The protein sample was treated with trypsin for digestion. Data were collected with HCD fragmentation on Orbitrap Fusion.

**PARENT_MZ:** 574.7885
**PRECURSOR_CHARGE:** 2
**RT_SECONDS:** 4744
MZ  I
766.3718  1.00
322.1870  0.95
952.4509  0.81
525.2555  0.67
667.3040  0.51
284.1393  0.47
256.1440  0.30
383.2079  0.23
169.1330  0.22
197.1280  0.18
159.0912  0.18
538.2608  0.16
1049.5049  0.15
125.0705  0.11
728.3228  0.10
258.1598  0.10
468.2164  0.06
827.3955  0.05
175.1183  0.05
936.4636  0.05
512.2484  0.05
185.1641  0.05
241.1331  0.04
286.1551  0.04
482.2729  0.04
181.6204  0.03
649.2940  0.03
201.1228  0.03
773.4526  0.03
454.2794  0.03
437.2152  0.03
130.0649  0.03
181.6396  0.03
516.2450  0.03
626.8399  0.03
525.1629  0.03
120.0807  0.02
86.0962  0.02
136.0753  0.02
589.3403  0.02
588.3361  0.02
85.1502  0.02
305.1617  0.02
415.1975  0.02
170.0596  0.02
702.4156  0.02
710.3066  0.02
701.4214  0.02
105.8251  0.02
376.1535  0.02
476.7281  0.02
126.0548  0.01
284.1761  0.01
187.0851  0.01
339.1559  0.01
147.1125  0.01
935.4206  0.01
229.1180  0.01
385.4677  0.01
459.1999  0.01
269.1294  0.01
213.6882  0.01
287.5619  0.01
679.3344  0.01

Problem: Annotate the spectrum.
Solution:
Imm-F	120.0807
Imm-W	159.0912
a2	169.1330
y1	175.1183
b2	197.1280
int VE-CO	201.1228
int VE	229.1180
int PW-CO	256.1440
int WV-CO	258.1598
int PW	284.1393
int WV	286.1551
y2-NH3	305.1617
y2	322.1870
b3	383.2079
int WVE	415.1975
y3	437.2152
a4	454.2794
y7-NH3^2	468.2164
y7^2	476.7281
b4	482.2729
int PWVE	512.2484
y8-H2O^2	516.2450
y8^2	525.2555
y4	538.2608
y5-H2O	649.2940
y5	667.3040
int PWVETD	728.3228
y6	766.3718
b7	827.3955
y7-NH3	935.4206
y7	952.4509
y8	1049.5049

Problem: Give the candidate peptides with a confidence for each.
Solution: VPWVETDFR
Match confidence: 99%

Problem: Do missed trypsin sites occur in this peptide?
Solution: No.

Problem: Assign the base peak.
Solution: The signal at m/z 766.3718 corresponds to y6, namely the last 6 residues (VETDFR), charge 1+.

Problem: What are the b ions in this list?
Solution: b2, b3, b4 and b7.